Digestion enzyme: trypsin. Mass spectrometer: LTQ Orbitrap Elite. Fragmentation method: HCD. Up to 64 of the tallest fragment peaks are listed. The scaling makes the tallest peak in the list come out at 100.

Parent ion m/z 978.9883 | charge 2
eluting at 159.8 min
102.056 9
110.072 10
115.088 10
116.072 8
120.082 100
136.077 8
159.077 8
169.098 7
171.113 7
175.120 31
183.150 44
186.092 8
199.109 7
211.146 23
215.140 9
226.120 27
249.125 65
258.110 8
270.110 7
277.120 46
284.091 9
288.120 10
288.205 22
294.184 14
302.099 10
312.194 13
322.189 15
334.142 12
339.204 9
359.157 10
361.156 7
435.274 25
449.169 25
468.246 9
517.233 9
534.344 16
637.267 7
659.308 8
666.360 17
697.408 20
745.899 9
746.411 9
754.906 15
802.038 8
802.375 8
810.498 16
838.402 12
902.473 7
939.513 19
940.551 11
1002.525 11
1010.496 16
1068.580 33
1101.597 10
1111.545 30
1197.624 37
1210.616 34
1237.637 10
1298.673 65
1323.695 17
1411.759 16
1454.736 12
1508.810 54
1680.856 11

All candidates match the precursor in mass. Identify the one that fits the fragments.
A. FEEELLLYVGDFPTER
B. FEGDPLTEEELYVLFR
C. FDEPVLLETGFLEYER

B, that is, FEGDPLTEEELYVLFR.

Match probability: 0.99
Fragment assignments: 102.056 -> imm E; 120.082 -> imm F; 136.077 -> imm Y; 175.120 -> y1; 183.150 -> internal PL-CO; 211.146 -> internal PL; 215.140 -> internal LT; 249.125 -> a2; 270.110 -> internal GDP; 277.120 -> b2; 284.091 -> internal EGD-H2O; 294.184 -> internal PLT-H2O; 302.099 -> internal EGD; 312.194 -> internal PLT; 322.189 -> y2; 334.142 -> b3; 435.274 -> y3; 449.169 -> b4; 534.344 -> y4; 659.308 -> b6; 697.408 -> y5; 745.899 -> y12-H2O²⁺; 754.906 -> y12²⁺; 810.498 -> y6; 1068.580 -> y8; 1197.624 -> y9; 1298.673 -> y10; 1411.759 -> y11; 1508.810 -> y12; 1680.856 -> y14